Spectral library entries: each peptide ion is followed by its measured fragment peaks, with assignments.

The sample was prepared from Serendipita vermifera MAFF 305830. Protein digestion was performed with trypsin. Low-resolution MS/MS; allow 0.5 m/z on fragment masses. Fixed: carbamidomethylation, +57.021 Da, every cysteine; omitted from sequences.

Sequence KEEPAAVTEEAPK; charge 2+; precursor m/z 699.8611
<peaks>
351.11|147
389.08|156
495.23|146
528.30|159
536.21|223
537.43|204
584.50|165
592.30|220
600.91|232
618.46|136
619.25|175
625.72|194
627.73|240
636.80|843
646.01|143
651.37|179
659.21|139
663.79|201
664.50|320
669.55|179
674.50|535 [y6]
677.28|235
681.74|241
682.49|415
691.12|700 [p-H2O 2+]
725.45|227 [b7]
773.44|148 [y7]
923.73|138
1012.67|999 [y10]
1013.63|492 [y10 iso1]
1014.48|220
1070.39|318
1141.61|623 [y11]
1142.65|170 [y11 iso1]
1143.97|251
1155.40|286 [b11]
1156.84|215
1270.53|536 [y12]
1271.73|159
1272.77|151
</peaks>
Confidence in the match: 99%

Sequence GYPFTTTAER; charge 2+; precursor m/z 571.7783
<peaks>
245.11|11
263.33|11
375.21|17 [y3]
452.86|133 [y8-H2O 2+]
461.88|999 [y8 2+]
476.46|21 [y4]
499.34|10
541.90|50
549.97|10
553.92|76
562.08|30
563.09|147 [p-H2O 2+]
563.83|40
678.26|41 [y6]
825.52|19
922.35|74 [y8]
923.63|22
</peaks>
Confidence in the match: 99%

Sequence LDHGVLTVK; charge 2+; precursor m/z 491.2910
<peaks>
313.49|170
366.28|71 [b3]
368.19|36
377.33|732 [y7 2+]
383.63|40
384.94|24
417.46|37
423.31|21 [b4]
425.92|131 [y8-H2O 2+]
432.38|42
435.20|99 [y8 2+]
437.78|43
440.32|24
442.86|31
451.85|139
452.60|54
460.42|26 [y4]
461.84|32
465.22|31
472.49|38
473.72|235
475.91|42
482.08|999 [p-H2O 2+]
482.95|276
523.30|28
559.66|29
607.29|30
616.30|52 [y6]
617.55|75
626.51|48
627.64|41
713.12|33
736.53|32
778.59|23
781.85|34
806.50|30
809.37|33
817.34|43 [b8-H2O]
835.90|22
941.73|23
</peaks>
Confidence in the match: 99%